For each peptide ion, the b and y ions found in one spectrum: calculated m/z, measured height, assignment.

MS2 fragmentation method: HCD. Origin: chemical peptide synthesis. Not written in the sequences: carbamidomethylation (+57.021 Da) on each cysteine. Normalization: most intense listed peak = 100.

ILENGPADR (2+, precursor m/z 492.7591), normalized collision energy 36
175.119|32.2% y1;
227.175|24.2% b2;
229.622|3.7% y4^2;
258.132|2.4% y5^2;
290.146|6.2% y2;
356.218|1.9% b3;
361.183|5.7% y3;
436.217|0.5% y8^2;
458.236|17.5% y4;
515.257|32.7% y5;
527.282|0.5% b5;
629.300|63.1% y6;
758.343|100.0% y7;
871.427|35.8% y8

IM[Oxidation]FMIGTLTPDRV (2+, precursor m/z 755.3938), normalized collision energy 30
261.127|49.0% b2;
274.187|11.3% y2;
408.195|46.7% b3;
486.267|34.2% y4;
539.236|28.3% b4;
587.315|26.5% y5;
652.320|6.2% b5;
700.399|14.3% y6;
801.446|16.7% y7;
858.468|100.0% y8;
971.552|46.0% y9;
1102.593|20.6% y10;
1249.661|65.8% y11

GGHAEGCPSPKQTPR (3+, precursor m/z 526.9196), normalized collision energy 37
175.119|11.3% y1;
252.109|40.7% b3;
272.172|10.7% y2;
335.124|8.8% b7^2;
363.716|20.0% y6^2;
373.219|15.8% y3;
452.189|10.4% b5;
455.759|14.4% y8^2;
501.278|34.8% y4;
629.373|14.9% y5;
664.325|46.0% y12^2;
669.241|27.2% b7;
726.426|100.0% y6;
910.510|52.0% y8

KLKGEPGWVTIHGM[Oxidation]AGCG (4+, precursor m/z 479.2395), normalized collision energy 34
186.120|4.5% b5^3;
236.070|55.3% y2;
242.186|13.3% b2;
278.676|3.0% b5^2;
327.203|12.2% b6^2;
355.713|16.2% b7^2;
370.281|5.7% b3;
448.753|100.0% b8^2;
449.591|12.8% b12^3;
468.598|56.8% b13^3;
498.287|32.5% b9^2;
517.610|88.3% b14^3;
541.289|22.8% b15^3;
548.811|8.0% b10^2;
556.345|21.3% b5;
560.296|6.2% b16^3;
605.353|4.1% b11^2;
673.883|6.4% b12^2;
702.393|12.1% b13^2;
710.420|22.7% b7;
775.911|18.8% b14^2;
811.430|4.3% b15^2;
839.940|8.0% b16^2;
896.499|23.5% b8